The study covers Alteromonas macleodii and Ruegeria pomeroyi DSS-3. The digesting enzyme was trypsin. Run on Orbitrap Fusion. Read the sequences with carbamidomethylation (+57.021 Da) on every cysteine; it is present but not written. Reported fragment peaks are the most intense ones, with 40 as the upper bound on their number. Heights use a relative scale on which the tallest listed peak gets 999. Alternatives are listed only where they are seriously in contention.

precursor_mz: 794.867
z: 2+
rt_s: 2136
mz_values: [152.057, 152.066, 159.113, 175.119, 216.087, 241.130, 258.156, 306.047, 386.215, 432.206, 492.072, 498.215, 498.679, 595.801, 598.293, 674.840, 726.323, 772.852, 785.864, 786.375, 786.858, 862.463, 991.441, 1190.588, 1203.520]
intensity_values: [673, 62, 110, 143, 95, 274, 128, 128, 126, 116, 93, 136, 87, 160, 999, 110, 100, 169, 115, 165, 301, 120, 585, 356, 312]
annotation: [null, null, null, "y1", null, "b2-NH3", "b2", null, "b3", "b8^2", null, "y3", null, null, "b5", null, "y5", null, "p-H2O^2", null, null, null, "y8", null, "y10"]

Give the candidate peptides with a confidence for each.
TRQPDGAHVEYCR
How sure: 99%
Also possible: -

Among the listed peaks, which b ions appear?
b2, b3, b5 and b8.

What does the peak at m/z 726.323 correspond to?
m/z 726.323 represents y5, namely the last 5 residues (VEYCR), charge 1+.